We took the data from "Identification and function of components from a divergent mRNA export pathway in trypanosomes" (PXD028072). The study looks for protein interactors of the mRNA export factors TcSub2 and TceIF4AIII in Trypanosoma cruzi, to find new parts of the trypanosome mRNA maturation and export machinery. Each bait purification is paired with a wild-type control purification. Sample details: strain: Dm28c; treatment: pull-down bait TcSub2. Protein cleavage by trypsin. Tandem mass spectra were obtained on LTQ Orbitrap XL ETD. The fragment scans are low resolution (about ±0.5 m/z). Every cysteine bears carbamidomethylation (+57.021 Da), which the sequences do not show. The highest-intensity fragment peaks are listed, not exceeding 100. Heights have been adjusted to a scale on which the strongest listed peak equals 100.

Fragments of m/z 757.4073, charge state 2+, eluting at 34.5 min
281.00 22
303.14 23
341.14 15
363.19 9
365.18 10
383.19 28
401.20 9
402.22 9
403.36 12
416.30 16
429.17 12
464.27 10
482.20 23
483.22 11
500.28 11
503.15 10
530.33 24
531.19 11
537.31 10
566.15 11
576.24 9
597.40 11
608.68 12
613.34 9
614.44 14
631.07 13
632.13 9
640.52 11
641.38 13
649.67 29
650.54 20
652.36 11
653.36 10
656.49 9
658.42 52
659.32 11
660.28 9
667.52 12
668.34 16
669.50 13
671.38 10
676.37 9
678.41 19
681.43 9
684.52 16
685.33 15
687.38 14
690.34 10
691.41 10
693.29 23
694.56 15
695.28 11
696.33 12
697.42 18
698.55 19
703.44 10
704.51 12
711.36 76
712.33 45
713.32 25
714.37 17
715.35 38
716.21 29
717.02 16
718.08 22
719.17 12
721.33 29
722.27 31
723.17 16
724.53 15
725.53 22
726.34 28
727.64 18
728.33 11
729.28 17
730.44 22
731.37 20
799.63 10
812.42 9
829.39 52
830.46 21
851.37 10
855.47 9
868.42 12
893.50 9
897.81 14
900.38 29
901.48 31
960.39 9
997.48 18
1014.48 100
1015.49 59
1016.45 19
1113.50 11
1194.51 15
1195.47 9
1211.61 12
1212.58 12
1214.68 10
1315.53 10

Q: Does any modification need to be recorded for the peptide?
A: No.

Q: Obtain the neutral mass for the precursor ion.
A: Taking the proton mass 1.00728 off the m/z and then multiplying by 2 gives 1512.800 Da.

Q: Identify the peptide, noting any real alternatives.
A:
* VVTTVNANGQNIGAR | 99%

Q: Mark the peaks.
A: [(303.14, "y3"), (383.19, "b4-H2O"), (401.20, "b4"), (416.30, "y4"), (482.20, "b5-H2O"), (500.28, "b5"), (530.33, "y5"), (614.44, "b6"), (658.42, "y6 or y13++"), (668.34, "b7-NH3"), (715.35, "y7"), (812.42, "y8-NH3"), (829.39, "y8"), (830.46, "y8 iso1"), (900.38, "y9"), (997.48, "y10-NH3"), (1014.48, "y10"), (1015.49, "y10 iso1"), (1113.50, "y11"), (1211.61, "b12"), (1214.68, "y12")]

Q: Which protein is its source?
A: Heat shock protein (TCDM_03754, V5B2T8), residues 426 to 440.

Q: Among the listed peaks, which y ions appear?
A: y3, y4, y5, y7, y8, y9, y10, y11 and y12.

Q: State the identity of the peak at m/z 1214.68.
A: The annotation at m/z 1214.68 is y12, which stands for the last 12 residues (TVNANGQNIGAR), charge 1+.